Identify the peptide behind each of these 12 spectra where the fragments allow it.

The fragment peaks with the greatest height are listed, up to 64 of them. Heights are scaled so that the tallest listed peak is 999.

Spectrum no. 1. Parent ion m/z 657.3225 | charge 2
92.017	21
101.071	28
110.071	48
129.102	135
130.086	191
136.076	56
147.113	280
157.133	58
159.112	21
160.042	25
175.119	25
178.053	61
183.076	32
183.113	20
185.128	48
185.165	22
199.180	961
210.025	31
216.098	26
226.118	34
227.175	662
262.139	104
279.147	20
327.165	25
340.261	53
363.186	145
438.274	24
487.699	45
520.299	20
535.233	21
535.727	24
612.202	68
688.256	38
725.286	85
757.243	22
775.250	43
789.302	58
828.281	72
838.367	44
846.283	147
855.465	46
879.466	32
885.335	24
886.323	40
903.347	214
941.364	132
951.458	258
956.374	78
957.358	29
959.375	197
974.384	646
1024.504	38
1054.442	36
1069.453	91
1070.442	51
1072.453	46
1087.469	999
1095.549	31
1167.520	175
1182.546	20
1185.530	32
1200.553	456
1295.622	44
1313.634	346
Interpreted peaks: 147.11 y1; 262.14 y2; 363.19 y3; 688.26 y6; 789.30 y7; 903.35 y8; 974.38 y9; 487.70 y9++; 1087.47 y10; 1200.55 y11; 227.18 b2; 340.26 b3; 951.46 b9; 1167.52 b11; 129.10 y1-H2O; 130.09 y1-NH3; 885.34 y8-H2O; 886.32 y8-NH3; 956.37 y9-H2O; 957.36 y9-NH3; 1069.45 y10-H2O; 1070.44 y10-NH3; 535.23 y10-H2O++; 535.73 y10-NH3++; 1182.55 y11-H2O; 199.18 a2; 1313.63 precursor; 157.13 IA-CO internal; 185.13 IA internal; 216.10 NT internal
Likeliest peptide: ILIANTGMDTDK + a sodium ion in place of a proton (+21.982 Da) (site open) [fairly confident]

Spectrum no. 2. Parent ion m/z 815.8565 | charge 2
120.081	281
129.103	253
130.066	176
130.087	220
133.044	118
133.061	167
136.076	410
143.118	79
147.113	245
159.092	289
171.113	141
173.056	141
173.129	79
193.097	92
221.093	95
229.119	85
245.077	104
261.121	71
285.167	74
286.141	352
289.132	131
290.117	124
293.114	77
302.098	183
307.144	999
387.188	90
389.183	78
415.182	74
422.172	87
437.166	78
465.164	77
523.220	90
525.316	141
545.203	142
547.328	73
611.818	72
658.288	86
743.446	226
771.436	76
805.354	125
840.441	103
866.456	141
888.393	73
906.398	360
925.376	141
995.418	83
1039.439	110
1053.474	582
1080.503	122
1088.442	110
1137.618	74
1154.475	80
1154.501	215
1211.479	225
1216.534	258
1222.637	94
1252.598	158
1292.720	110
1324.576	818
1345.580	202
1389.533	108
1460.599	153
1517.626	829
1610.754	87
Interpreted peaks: 147.11 y1; 307.14 y2; 545.20 y4; 658.29 y5; 805.35 y6; 906.40 y7; 1053.47 y8; 1216.53 y9; 1345.58 y10; 1460.60 y11; 1517.63 y12; 171.11 b2; 286.14 b3; 415.18 b4; 1324.58 b11; 129.10 y1-H2O; 130.09 y1-NH3; 289.13 y2-H2O; 290.12 y2-NH3; 888.39 y7-H2O; 143.12 a2; 387.19 a4; 173.06 GD internal; 245.08 DE internal; 293.11 EY internal; 302.10 GDE internal; 465.16 GDEY internal; 120.08 immonium F; 133.04 immonium C(cam); 136.08 immonium Y
Likeliest peptide: IGDEYFTFITDC(cam)K + a sodium ion in place of a proton (+21.982 Da) (site open) [fairly confident]

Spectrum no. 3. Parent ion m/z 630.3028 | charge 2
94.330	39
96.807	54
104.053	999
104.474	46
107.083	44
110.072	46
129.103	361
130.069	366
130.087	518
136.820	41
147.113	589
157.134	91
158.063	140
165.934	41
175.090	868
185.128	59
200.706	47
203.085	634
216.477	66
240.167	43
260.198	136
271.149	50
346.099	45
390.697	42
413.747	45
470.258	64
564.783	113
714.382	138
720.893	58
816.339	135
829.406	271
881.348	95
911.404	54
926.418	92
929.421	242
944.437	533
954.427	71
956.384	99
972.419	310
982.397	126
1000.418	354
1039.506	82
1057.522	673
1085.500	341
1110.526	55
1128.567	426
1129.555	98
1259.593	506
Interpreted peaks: -
Likeliest peptide: no confident match

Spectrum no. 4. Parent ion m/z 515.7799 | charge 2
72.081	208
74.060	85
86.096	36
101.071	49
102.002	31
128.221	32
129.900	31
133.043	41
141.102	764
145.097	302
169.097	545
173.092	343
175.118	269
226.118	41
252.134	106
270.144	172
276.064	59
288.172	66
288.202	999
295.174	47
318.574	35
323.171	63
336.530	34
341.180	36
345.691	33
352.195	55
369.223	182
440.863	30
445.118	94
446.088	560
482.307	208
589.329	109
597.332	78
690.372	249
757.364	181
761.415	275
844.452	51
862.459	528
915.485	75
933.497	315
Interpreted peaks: 175.12 y1; 288.20 y2; 589.33 y5; 690.37 y6; 345.69 y6++; 761.42 y7; 862.46 y8; 933.50 y9; 169.10 b2; 270.14 b3; 341.18 b4; 844.45 y8-H2O; 915.49 y9-H2O; 252.13 b3-H2O; 323.17 b4-H2O; 141.10 a2; 145.10 AT-CO internal; 173.09 AT internal; 72.08 immonium V; 74.06 immonium T; 86.10 immonium L/I
Likeliest peptide: PATATSVDLR [confident]
Explained intensity: 75%
Specificity: one end was not made by the enzyme

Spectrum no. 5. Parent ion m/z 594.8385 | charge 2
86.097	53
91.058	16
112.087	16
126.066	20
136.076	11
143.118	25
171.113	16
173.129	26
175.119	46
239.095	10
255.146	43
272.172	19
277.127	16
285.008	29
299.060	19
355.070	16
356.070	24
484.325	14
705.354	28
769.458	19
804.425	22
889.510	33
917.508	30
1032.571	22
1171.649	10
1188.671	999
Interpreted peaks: 175.12 y1; 272.17 y2; 484.33 y4; 171.11 b2; 705.35 b7; 804.43 b8; 917.51 b9; 255.15 y2-NH3; 143.12 a2; 889.51 a9; 1188.67 precursor; 86.10 immonium L/I; 112.09 immonium R-NH3
Likeliest peptide: AVAQALEVIPR plus a sodium ion in place of a proton (+21.982 Da), site not determined [fairly confident]

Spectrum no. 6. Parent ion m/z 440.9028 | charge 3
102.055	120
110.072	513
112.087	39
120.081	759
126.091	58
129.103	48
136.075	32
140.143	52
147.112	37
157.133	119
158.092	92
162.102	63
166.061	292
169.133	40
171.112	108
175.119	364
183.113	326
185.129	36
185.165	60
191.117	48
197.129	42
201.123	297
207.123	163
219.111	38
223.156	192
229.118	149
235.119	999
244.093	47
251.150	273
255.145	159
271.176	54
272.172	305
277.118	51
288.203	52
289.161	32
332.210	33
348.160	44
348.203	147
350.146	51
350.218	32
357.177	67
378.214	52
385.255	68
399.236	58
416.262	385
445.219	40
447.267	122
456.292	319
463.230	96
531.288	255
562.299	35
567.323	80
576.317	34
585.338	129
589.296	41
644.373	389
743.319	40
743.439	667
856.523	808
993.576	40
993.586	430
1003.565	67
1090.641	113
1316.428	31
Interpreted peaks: 175.12 y1; 272.17 y2; 385.26 y3; 456.29 y4; 585.34 y5; 171.11 b1; 589.30 b5; 158.09 y1-NH3; 255.15 y2-NH3; 567.32 y5-H2O; 102.06 immonium E; 112.09 immonium R-NH3; 120.08 immonium F
Likeliest peptide: (ac)-KFAEAFEAIPR [leaning]

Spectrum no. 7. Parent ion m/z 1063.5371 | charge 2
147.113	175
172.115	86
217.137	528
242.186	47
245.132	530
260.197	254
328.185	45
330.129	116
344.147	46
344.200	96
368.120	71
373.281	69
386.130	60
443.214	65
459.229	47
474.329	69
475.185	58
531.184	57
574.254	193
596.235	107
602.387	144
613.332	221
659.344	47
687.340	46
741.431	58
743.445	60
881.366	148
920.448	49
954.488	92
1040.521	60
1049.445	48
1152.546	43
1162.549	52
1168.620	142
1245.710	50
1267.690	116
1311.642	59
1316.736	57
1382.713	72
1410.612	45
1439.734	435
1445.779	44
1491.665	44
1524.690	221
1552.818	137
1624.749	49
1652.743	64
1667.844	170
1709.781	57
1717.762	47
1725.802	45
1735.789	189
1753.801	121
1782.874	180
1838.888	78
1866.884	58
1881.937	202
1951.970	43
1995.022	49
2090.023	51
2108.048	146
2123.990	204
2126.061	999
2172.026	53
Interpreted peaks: 147.11 y1; 260.20 y2; 373.28 y3; 474.33 y4; 602.39 y6; 1245.71 y12; 1382.71 y13; 1439.73 y14; 1552.82 y15; 1667.84 y16; 1782.87 y17; 1881.94 y18; 1995.02 y19; 245.13 b2; 344.20 b3; 459.23 b4; 574.25 b5; 687.34 b6; 881.37 b8; 1524.69 b14; 1652.74 b16; 1753.80 b17; 1866.88 b18; 242.19 y2-H2O; 1735.79 b17-H2O; 217.14 a2; 659.34 a6; 1624.75 a16; 1725.80 a17; 1838.89 a18; 2126.06 precursor; 328.19 LVD internal; 330.13 VDD internal; 344.15 DDI internal; 443.21 LVDD internal
Likeliest peptide: MLVDDIGDVTITNDGATILK with a sodium ion in place of a proton (+21.982 Da); the site is not settled [fairly confident]

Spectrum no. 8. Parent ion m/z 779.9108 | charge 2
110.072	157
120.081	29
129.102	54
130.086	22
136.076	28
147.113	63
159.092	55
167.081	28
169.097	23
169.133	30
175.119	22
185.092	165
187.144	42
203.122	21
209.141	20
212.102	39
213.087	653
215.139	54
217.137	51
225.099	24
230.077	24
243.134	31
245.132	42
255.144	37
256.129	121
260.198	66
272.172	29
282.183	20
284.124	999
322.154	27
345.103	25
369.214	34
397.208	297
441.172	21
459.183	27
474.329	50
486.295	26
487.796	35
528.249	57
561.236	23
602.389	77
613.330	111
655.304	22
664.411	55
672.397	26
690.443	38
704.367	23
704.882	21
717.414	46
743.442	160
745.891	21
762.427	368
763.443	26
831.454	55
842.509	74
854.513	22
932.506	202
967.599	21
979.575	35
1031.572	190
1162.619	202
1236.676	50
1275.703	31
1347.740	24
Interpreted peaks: 147.11 y1; 260.20 y2; 474.33 y4; 602.39 y6; 717.41 y7; 831.45 y8; 932.51 y9; 1031.57 y10; 1162.62 y11; 1275.70 y12; 213.09 b2; 284.12 b3; 397.21 b4; 528.25 b5; 129.10 y1-H2O; 130.09 y1-NH3; 185.09 a2; 256.13 a3; 369.21 a4; 187.14 TI-CO internal; 215.14 TI internal; 217.14 LM-CO internal; 230.08 ND internal; 245.13 LM internal
Likeliest peptide: (+26)-DAALMVTNDGATILK [fairly confident]
Explained intensity: 66%

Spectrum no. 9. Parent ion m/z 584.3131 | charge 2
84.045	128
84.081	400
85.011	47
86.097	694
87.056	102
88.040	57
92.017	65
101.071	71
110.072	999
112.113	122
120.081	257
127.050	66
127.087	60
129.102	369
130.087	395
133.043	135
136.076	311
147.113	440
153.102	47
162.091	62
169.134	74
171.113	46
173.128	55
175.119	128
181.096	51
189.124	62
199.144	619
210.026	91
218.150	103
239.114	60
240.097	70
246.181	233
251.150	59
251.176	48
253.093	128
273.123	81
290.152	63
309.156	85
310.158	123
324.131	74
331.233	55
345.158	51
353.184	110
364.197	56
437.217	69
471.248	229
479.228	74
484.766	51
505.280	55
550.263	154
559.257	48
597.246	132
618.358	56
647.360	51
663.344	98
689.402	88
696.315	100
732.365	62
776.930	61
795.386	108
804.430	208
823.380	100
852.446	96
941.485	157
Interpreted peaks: 147.11 y1; 246.18 y2; 505.28 y4; 618.36 y5; 689.40 y6; 804.43 y7; 941.49 y8; 471.25 y8++; 364.20 b3; 479.23 b4; 550.26 b5; 663.34 b6; 823.38 b7; 129.10 y1-H2O; 130.09 y1-NH3; 199.14 a2; 795.39 a7; 251.15 LH internal; 253.09 HD internal; 324.13 HDA internal; 345.16 ALC(cam) internal; 437.22 LHDA internal; 84.08 immonium K-NH3; 86.10 immonium L/I; 88.04 immonium D; 110.07 immonium H; 133.04 immonium C(cam)
Likeliest peptide: (+26)-SLHDALC(cam)VVK [fairly confident]
Explained intensity: 65%

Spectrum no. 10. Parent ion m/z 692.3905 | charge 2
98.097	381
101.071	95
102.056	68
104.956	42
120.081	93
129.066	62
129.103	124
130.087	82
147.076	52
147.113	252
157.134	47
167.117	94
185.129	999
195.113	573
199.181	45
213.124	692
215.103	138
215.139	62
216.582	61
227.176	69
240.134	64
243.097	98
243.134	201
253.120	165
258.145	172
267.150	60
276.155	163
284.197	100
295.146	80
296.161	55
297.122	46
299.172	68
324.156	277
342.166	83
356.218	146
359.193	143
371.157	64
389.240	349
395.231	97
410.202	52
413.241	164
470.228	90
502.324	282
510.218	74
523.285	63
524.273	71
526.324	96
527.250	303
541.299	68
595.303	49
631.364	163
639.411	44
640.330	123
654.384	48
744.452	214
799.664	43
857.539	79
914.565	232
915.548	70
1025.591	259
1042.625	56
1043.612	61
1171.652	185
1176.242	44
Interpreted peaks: 147.11 y1; 276.16 y2; 389.24 y3; 502.32 y4; 631.36 y5; 744.45 y6; 857.54 y7; 914.57 y8; 1042.63 y9; 1171.65 y10; 213.12 b2; 342.17 b3; 470.23 b4; 527.25 b5; 640.33 b6; 129.10 y1-H2O; 130.09 y1-NH3; 258.15 y2-H2O; 1025.59 y9-NH3; 195.11 b2-H2O; 324.16 b3-H2O; 510.22 b5-NH3; 98.10 a1; 185.13 a2; 199.18 LI-CO internal; 215.14 IE-CO internal; 227.18 LI internal; 243.13 IE internal; 284.20 GLI internal; 299.17 QGL internal; 356.22 LIE internal; 413.24 GLIE internal; 101.07 immonium Q; 102.06 immonium E
Likeliest peptide: (+26)-VSEQGLIEILEK [fairly confident]
Explained intensity: 77%

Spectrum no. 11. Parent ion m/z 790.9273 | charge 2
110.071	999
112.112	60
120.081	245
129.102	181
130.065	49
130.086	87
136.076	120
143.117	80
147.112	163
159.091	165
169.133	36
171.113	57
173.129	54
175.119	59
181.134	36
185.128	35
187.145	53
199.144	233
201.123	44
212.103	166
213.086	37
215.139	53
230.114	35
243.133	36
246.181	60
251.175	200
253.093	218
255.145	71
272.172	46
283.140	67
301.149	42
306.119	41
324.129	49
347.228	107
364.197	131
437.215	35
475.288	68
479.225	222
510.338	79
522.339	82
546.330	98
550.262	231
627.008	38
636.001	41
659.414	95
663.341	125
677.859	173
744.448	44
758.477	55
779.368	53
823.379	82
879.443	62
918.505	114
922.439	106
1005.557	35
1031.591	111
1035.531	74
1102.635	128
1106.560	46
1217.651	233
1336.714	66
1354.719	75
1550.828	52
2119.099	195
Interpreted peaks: 147.11 y1; 246.18 y2; 347.23 y3; 475.29 y4; 546.33 y5; 659.41 y6; 758.48 y7; 918.51 y8; 1031.59 y9; 1102.64 y10; 1217.65 y11; 1354.72 y12; 677.86 y12++; 364.20 b3; 479.23 b4; 550.26 b5; 663.34 b6; 823.38 b7; 922.44 b8; 1035.53 b9; 1106.56 b10; 129.10 y1-H2O; 130.09 y1-NH3; 1336.71 y12-H2O; 199.14 a2; 173.13 TV-CO internal; 185.13 AL internal; 201.12 TV internal; 212.10 QT-H2O internal; 230.11 QT internal; 253.09 HD internal; 283.14 AQT-H2O internal; 301.15 AQT internal; 324.13 HDA internal; 437.22 LHDA internal; 110.07 immonium H
Likeliest peptide: (+26)-SLHDALC(cam)VLAQTVK [fairly confident]
Explained intensity: 69%

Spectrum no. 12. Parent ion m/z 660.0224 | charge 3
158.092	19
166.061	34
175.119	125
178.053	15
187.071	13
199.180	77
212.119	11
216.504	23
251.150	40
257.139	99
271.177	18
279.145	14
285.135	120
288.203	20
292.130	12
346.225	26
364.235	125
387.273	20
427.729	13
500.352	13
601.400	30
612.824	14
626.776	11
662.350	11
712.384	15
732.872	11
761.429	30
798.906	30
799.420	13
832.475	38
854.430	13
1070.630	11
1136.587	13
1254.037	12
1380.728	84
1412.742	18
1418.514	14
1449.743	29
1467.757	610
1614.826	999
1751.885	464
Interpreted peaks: 175.12 y1; 288.20 y2; 387.27 y3; 500.35 y4; 601.40 y5; 761.43 y6; 832.48 y7; 612.82 y11++; 662.35 y12++; 1380.73 y13; 1467.76 y14; 1614.83 y15; 1751.89 y16; 364.24 b3; 158.09 y1-NH3; 271.18 y2-NH3; 1136.59 y10-NH3; 1449.74 y14-H2O; 798.91 y15-H2O++; 346.23 b3-H2O; 199.18 a2; 251.15 IH internal; 257.14 HF-CO internal; 285.14 HF internal; 292.13 FSG internal
Likeliest peptide: LIHFSGVALGEAC(cam)TIVLR and a sodium ion in place of a proton (+21.982 Da), position not fixed by the fragments [fairly confident]

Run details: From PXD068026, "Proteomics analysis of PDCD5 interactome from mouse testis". The sample derives from Mus musculus. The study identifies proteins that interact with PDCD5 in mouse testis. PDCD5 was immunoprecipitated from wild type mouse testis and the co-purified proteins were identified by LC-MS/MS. The protease here was trypsin. Recorded on Q Exactive Plus. Where isotope peaks gave a fragment's charge, it was converted to its singly charged m/z.